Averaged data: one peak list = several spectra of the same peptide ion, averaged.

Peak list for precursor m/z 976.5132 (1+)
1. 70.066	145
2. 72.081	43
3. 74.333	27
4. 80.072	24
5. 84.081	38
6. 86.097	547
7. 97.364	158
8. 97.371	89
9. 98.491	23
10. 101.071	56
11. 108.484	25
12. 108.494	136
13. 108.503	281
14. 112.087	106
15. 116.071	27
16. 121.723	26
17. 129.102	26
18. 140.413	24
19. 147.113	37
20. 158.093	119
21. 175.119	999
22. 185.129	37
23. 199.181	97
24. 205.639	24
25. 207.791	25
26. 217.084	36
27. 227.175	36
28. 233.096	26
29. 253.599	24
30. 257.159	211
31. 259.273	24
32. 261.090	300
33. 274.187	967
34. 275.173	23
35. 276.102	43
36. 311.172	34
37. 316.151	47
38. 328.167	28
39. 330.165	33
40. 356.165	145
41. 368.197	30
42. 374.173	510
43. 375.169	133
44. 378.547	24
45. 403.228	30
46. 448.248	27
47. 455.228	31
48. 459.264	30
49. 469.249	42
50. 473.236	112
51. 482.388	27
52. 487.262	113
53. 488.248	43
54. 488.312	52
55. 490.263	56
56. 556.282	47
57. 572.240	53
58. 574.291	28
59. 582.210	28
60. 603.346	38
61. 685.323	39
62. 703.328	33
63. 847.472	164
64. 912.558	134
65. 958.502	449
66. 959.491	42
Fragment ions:
175.119: y(1) +R
274.187: y(2) +V
403.228: y(3) +E
490.263: y(4) +S
603.346: y(5) +I
847.472: y(7) +MI
261.090: b(2) +EM
374.173: b(3) +I
487.262: b(4) +I
574.291: b(5) +S
703.328: b(6) +E
473.236: y(4)-NH3
469.249: b(4)-H2O
556.282: b(5)-H2O
685.323: b(6)-H2O
233.096: a(2)
459.264: a(4)
958.502: p-H2O
959.491: p-NH3
199.181: internal II-CO
217.084: internal SE
227.175: internal II
316.151: internal SEV
330.165: internal ISE
72.081: imm(V)
86.097: imm(L/I)
112.087: imm(R-NH3)
Best candidate: EMIISEVR
Estimated probability: 99%
Could also be: none close
Modifications: none; Matched intensity: 67%; Cleavages seen: 7 of 7; Species: Escherichia coli; Order not fixed by the main ion series: none

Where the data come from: Sample species: Escherichia coli. MS/MS fragmentation: HCD.